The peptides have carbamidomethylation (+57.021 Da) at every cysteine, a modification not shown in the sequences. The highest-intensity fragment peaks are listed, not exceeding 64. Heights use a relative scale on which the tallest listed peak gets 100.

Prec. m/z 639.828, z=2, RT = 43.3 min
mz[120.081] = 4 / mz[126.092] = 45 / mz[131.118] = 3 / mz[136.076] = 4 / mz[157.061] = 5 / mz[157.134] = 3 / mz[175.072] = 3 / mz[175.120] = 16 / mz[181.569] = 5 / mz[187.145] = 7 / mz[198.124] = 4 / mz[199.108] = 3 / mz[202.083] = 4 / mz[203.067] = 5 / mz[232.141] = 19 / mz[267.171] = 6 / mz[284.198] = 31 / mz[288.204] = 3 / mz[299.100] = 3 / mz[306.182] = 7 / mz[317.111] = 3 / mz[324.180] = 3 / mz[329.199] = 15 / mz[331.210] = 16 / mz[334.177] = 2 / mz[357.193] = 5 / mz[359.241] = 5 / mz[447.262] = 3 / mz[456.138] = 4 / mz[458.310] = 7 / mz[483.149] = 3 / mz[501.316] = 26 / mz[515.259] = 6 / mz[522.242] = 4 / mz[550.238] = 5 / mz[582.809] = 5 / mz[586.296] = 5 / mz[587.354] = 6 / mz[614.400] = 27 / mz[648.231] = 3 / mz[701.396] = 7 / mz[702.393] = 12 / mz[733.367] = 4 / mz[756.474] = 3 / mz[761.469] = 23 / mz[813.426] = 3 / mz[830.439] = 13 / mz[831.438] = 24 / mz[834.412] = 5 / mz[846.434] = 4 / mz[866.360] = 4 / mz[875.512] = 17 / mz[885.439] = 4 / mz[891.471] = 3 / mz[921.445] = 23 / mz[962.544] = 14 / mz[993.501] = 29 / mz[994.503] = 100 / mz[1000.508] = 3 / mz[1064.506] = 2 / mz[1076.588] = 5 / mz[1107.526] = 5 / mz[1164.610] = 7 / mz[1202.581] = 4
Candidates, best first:
1. SDNSNFLK(ac)VGR	firm, 99%
Mods: acetylation on K8
Molecular formula: C54H87N17O19
Calculated mass: 1277.6364 Da
Explained intensity: 36%
Bond coverage: 9 of 10
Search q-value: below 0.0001
Protein's organism: Saccharomyces cerevisiae
Order not fixed by the main ion series: S1-D2
Peak labels: 120.081: imm(F), 126.092: imm(K(ac)-NH3), 175.072: a2, 175.120: y1, 203.067: b2, 232.141: y2, 299.100: b3-H2O, 317.111: b3, 331.210: y3, 501.316: y4, 515.259: b9-H2O(2+), 614.400: y5, 648.231: b6-NH3, 761.469: y6, 875.512: y7, 962.544: y8, 1076.588: y9

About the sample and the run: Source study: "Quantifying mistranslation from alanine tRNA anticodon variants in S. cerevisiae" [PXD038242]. The specimen is from Saccharomyces cerevisiae. Conditions of this sample: material: cells; medium: medium lacking leucine and uracil. Enzyme used for proteolysis: trypsin. MS/MS on Orbitrap Eclipse, fragmentation by HCD.